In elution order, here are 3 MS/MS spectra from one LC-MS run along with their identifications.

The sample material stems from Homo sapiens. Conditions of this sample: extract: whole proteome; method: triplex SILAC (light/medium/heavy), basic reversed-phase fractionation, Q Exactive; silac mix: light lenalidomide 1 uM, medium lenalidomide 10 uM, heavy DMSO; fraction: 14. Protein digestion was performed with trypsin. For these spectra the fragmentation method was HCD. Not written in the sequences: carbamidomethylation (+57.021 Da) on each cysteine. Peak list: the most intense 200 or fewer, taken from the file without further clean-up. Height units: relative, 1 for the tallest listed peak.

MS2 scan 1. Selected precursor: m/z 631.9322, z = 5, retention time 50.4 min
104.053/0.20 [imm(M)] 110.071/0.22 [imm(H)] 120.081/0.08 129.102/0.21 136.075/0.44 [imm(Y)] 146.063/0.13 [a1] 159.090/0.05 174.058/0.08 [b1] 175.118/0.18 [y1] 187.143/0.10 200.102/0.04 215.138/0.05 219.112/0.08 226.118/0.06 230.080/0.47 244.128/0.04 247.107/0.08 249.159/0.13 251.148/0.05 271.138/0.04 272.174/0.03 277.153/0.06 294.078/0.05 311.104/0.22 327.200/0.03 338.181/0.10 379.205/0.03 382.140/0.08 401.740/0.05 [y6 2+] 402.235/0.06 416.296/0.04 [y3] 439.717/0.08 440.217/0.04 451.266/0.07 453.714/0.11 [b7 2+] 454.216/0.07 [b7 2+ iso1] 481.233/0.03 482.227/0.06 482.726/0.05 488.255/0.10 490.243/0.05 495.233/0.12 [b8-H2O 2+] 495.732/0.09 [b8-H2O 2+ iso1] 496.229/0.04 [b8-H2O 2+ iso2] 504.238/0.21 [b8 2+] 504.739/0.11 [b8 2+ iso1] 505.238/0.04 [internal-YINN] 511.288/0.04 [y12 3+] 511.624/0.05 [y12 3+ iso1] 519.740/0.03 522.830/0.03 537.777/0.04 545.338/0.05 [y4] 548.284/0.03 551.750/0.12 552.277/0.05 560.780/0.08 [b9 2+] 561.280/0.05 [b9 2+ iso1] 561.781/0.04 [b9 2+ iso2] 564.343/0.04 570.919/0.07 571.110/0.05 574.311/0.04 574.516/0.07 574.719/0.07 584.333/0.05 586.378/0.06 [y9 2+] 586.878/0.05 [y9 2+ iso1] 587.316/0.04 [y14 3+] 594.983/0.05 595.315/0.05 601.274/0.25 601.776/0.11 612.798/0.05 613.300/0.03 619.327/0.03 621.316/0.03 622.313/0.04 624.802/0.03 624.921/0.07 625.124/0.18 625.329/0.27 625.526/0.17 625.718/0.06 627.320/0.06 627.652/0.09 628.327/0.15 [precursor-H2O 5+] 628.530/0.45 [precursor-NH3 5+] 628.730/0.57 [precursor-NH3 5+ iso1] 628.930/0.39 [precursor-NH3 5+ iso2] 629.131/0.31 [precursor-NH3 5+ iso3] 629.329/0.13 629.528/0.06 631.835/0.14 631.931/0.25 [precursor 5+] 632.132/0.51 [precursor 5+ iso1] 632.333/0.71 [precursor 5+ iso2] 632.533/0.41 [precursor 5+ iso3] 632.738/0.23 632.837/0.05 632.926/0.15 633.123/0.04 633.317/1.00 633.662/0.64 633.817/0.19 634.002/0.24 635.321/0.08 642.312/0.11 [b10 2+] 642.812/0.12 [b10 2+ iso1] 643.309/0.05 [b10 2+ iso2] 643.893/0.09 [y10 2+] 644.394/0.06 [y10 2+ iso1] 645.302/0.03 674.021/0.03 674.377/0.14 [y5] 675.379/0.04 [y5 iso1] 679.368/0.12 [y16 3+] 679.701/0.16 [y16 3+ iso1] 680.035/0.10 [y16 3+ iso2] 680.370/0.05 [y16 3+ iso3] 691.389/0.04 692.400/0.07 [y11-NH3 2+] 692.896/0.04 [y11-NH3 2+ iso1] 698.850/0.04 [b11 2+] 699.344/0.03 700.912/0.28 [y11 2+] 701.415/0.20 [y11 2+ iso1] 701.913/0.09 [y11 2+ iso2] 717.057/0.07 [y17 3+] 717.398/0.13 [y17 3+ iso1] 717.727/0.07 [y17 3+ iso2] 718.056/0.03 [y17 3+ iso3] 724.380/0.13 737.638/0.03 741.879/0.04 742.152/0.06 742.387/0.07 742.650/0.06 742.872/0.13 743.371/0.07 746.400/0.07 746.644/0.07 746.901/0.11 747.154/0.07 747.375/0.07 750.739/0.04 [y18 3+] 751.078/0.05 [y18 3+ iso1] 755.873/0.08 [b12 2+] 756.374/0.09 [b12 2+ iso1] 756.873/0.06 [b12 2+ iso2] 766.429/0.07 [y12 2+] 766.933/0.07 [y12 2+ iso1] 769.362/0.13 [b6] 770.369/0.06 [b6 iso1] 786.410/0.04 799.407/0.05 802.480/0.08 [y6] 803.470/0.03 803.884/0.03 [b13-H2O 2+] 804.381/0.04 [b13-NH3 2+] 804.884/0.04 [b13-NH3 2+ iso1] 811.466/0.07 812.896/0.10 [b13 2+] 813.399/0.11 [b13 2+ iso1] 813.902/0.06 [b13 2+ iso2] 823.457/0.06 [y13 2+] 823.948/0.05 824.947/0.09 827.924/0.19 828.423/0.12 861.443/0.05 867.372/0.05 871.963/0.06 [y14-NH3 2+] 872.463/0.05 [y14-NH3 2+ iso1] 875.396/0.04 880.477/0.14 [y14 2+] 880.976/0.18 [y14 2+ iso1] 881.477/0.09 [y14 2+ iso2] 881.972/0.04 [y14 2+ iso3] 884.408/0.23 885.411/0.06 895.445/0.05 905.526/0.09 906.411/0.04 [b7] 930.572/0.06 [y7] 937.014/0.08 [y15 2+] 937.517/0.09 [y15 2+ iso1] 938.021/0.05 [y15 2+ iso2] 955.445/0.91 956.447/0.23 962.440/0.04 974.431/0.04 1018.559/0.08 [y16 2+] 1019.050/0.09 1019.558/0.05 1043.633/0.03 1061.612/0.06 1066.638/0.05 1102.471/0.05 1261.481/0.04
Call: (ac)-MDIRPNHTIYINNMNDKIKKEELKR
Probability correct: 0.99
Competing matches: none

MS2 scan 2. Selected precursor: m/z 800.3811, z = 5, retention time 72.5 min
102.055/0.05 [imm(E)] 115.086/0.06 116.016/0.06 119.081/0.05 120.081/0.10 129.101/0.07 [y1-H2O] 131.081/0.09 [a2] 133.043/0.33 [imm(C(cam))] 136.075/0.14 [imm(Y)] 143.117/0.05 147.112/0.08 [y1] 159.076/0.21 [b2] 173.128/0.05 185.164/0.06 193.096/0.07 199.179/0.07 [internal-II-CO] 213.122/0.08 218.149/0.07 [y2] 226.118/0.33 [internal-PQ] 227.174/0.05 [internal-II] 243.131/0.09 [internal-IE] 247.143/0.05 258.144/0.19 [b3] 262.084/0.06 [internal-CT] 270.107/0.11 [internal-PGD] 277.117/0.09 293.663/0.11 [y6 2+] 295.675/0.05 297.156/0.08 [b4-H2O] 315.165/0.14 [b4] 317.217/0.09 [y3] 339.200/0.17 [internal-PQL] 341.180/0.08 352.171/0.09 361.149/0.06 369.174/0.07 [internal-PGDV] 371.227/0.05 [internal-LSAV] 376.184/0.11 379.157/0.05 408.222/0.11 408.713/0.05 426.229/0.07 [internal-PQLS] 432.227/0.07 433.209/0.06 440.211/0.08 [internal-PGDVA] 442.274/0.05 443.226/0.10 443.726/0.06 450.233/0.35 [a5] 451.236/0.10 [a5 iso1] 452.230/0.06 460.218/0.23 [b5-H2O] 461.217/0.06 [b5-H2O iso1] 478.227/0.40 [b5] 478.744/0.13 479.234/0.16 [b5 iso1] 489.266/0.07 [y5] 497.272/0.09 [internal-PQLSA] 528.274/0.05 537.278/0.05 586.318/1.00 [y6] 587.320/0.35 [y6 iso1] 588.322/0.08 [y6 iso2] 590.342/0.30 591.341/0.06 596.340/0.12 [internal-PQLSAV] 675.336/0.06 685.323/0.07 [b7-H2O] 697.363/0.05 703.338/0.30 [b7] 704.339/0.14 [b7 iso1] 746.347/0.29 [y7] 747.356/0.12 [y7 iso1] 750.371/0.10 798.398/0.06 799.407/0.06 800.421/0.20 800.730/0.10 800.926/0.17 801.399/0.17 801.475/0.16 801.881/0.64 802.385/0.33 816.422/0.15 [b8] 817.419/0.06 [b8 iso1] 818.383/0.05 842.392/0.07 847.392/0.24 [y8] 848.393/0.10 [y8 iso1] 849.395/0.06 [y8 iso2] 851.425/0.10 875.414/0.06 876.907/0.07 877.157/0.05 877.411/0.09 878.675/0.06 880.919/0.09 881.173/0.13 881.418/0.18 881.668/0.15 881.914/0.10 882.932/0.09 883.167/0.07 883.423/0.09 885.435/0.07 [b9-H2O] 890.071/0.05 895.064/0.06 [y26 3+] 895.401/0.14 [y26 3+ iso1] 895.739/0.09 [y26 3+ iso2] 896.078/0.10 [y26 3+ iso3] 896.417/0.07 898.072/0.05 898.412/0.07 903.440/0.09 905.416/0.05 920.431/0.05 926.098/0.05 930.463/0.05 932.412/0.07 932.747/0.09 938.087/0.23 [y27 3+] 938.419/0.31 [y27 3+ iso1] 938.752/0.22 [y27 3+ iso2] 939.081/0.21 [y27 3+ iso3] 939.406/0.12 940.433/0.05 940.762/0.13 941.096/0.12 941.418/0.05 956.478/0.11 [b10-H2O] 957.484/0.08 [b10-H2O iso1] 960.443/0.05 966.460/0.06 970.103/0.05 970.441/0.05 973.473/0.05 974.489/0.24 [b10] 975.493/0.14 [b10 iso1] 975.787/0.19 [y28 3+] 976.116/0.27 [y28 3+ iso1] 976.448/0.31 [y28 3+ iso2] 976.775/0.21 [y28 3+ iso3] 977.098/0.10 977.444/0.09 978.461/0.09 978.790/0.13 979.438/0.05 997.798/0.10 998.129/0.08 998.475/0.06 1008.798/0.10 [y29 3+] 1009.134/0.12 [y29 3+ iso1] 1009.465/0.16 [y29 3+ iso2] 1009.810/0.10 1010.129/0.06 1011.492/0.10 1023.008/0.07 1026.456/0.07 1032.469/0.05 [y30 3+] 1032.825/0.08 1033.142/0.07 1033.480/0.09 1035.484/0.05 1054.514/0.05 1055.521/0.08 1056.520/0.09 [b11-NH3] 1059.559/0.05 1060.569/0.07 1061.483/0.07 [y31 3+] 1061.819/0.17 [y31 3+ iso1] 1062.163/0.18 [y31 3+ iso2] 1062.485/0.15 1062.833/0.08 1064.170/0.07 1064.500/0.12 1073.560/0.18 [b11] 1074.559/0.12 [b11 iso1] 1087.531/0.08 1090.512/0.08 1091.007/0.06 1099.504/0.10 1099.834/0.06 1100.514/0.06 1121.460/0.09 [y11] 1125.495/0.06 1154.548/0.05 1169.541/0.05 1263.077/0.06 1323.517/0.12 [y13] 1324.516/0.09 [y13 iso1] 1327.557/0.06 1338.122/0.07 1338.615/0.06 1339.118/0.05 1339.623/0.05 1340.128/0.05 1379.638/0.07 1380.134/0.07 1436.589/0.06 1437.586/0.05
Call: TGVGYPQLSAVIECADSAHGLKGHIISDGGCTCPGDVAK
Probability correct: 0.99
Competing matches: none

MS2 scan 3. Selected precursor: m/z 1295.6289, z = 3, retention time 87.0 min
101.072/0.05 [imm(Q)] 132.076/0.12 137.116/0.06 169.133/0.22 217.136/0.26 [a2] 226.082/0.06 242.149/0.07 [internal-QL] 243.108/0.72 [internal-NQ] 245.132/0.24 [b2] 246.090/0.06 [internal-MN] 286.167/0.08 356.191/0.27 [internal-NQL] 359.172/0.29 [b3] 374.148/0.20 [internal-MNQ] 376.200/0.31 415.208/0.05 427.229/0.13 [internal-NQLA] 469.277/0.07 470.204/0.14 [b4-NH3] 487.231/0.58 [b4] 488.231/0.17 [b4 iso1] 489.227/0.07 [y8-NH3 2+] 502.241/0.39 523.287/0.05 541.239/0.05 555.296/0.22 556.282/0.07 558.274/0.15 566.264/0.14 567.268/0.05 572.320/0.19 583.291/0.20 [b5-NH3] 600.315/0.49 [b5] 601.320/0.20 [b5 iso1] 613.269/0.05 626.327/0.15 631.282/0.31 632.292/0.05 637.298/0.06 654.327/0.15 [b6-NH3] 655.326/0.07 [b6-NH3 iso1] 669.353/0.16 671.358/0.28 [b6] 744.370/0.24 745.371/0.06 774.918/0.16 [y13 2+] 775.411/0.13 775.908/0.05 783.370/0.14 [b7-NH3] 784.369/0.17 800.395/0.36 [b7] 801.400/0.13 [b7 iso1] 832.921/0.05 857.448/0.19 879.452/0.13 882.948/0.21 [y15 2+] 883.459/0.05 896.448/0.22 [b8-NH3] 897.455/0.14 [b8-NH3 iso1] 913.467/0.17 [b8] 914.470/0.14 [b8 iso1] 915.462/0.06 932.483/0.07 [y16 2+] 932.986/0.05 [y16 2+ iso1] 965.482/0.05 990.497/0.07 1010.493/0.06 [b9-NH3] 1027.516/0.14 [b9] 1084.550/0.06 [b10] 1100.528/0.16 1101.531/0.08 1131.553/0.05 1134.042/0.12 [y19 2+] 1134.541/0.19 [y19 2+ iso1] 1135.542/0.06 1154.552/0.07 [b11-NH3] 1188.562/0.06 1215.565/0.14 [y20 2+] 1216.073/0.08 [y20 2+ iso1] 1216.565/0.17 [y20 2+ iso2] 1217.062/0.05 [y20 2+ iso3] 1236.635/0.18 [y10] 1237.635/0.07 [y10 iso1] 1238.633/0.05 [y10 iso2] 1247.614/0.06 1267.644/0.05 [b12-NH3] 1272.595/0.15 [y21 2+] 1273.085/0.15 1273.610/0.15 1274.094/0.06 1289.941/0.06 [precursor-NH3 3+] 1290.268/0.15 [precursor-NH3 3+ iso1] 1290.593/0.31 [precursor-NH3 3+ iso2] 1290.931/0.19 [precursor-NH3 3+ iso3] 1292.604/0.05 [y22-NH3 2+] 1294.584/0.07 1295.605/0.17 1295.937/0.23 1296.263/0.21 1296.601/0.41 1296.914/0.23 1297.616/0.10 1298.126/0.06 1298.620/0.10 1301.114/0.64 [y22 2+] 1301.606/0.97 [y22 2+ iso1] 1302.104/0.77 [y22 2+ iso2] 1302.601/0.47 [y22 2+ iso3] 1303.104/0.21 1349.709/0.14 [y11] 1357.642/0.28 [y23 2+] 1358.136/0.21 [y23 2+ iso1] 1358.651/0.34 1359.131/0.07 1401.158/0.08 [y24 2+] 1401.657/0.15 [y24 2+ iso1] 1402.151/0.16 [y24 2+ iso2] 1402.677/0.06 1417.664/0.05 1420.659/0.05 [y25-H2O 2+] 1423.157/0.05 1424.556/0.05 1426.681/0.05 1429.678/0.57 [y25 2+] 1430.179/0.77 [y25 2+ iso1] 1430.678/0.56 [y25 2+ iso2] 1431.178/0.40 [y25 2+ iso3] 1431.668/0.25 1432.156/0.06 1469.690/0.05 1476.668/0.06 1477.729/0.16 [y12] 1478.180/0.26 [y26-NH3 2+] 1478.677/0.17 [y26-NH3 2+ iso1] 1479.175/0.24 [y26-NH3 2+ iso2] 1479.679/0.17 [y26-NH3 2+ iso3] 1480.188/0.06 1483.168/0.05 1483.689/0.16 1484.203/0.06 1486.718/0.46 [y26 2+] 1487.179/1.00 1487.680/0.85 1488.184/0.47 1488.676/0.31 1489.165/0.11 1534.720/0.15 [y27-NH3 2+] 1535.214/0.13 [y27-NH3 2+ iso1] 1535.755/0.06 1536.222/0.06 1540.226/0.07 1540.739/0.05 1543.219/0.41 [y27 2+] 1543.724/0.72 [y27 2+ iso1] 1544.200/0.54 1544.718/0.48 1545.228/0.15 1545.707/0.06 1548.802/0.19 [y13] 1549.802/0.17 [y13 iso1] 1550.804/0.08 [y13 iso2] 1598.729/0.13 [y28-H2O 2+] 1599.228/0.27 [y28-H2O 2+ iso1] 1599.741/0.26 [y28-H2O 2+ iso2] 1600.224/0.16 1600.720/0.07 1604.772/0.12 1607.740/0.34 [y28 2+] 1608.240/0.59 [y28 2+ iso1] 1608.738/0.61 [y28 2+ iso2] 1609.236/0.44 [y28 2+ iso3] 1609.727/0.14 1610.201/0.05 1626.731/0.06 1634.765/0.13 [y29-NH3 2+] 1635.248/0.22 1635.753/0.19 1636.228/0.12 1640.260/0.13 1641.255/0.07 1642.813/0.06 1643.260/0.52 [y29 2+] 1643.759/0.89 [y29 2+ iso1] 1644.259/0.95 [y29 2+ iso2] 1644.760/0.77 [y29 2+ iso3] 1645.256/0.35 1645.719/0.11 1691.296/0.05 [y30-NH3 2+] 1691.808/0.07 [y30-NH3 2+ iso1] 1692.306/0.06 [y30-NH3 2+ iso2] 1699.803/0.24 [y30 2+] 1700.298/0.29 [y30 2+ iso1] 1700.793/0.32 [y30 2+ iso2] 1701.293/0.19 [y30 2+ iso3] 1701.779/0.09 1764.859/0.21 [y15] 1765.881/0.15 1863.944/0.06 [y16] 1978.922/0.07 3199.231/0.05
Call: LMNQLAELNGSIGNYCQDVTDAQIKNELLESEM(ox)K
Probability correct: 0.90
Competing matches: none